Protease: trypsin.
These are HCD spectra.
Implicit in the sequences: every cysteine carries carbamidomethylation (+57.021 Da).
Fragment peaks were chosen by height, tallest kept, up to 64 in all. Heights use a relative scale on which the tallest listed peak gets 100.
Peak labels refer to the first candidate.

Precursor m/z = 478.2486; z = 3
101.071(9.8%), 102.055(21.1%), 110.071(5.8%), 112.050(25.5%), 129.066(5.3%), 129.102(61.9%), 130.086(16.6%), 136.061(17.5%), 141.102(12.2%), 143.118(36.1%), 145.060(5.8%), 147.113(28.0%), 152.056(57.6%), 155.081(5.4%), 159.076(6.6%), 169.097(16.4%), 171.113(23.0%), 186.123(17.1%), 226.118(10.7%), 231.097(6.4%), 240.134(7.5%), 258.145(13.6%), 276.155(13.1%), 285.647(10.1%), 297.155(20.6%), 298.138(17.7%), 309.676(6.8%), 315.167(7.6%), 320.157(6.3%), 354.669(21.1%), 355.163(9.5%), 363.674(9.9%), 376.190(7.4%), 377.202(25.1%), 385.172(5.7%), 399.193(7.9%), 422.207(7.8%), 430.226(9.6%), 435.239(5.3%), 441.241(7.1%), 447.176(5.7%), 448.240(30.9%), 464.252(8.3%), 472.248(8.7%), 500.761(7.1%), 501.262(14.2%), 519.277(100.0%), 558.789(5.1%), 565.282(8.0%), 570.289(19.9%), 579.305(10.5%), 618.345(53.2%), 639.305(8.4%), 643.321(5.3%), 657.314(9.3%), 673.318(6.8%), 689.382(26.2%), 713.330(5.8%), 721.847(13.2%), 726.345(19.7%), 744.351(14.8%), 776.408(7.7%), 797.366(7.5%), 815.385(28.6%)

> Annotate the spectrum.
E immonium at 102.055; y1-H2O+ at 129.102; y1-NH3+ at 130.086; int(PA-CO) at 141.102; int(AV-CO) at 143.118; b2+ at 145.060; y1+ at 147.113; int(SA) at 159.076; int(PA) at 169.097; int(AV) at 171.113; int(GK) at 186.123; int(TE) at 231.097; y2-H2O+ at 258.145; y2+ at 276.155; b6++ at 285.647; int(PAE) at 298.138; y6++ at 309.676; b7-H2O++ at 320.157; b8-H2O++ at 363.674; y3+ at 377.202; int(PAES) at 385.172; b9-H2O++ at 399.193; y4-H2O+ at 430.226; b5+ at 441.241; y4+ at 448.240; p-H2O+++ at 472.248; y5-H2O+ at 501.262; y5+ at 519.277; b6+ at 570.289; y6+ at 618.345; b7-H2O+ at 639.305; b7+ at 657.314; y7+ at 689.382; b8-H2O+ at 726.345; b8+ at 744.351; y8+ at 776.408; b9+ at 815.385

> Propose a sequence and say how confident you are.
- SGKPAESSAVAATEK	99%

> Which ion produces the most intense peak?
Assignment for m/z 519.277: y5+, i.e. the last 5 residues (AATEK), charge 1+.

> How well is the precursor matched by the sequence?
m/z calculated: 478.2475. Resulting error: +2.4 ppm.

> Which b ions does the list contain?
b2, b5, b6, b7, b8 and b9.